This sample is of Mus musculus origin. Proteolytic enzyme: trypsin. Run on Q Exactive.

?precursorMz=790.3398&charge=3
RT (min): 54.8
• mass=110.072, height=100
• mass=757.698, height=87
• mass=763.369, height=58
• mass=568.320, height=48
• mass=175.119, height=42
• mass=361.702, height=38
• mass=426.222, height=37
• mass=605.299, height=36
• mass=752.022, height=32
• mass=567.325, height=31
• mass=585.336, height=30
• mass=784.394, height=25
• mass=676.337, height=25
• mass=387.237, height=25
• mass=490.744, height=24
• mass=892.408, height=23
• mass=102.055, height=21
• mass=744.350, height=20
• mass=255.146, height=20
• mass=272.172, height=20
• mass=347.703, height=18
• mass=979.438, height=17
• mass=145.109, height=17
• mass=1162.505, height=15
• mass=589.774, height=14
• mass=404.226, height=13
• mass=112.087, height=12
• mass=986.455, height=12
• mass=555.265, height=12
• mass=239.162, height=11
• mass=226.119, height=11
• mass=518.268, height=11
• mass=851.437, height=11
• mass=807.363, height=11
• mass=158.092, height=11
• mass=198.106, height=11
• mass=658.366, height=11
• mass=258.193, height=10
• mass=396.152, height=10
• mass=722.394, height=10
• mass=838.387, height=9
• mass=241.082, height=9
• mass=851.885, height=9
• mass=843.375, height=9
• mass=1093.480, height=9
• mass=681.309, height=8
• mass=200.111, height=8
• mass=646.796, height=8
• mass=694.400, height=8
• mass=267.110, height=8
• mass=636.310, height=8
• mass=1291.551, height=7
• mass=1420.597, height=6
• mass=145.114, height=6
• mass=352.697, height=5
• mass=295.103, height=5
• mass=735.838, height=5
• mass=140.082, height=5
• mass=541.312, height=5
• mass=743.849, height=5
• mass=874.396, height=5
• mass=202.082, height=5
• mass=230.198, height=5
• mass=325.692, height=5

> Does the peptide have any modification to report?
Yes, report an iTRAQ 4-plex tag on the N-terminus and phosphorylation on S9.

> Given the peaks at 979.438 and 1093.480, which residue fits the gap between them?
Delta = 114.042; match: asparagine (N) (residue mass 114.043).

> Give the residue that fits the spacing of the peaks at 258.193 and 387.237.
Observed difference: 129.044. Matching residue: glutamate (E). Residue mass: 129.043.

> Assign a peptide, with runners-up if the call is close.
(+144.10)-LEPTHEEES(+79.97)NSESASNSAAR
Conf.: 99%

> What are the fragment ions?
175.119  y1
404.226  y4
518.268  y5
605.299  y6
676.337  y7
763.369  y8
892.408  y9
979.438  y10
1093.480  y11
258.193  b1
387.237  b2
585.336  b4
722.394  b5
361.702  b5²⁺
851.437  b6
426.222  b6²⁺
490.744  b7²⁺
555.265  b8²⁺
158.092  y1-NH3
874.396  y9-H2O
1162.505  y12-H3PO4
1291.551  y13-H3PO4
1420.597  y14-H3PO4
567.325  b4-H2O
352.697  b5-H2O²⁺
589.774  b9-H3PO4²⁺
646.796  b10-H3PO4²⁺
230.198  a1
694.400  a5
202.082  NS internal
267.110  HE internal
396.152  HEE internal
102.055  imm E
110.072  imm H
112.087  imm R-NH3
145.109  cleaved tag

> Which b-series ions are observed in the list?
b1, b2, b4, b5, b6, b7 and b8.

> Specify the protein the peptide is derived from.
Transcription termination factor 1 (Ttf1, Q62187), residues 429 to 448.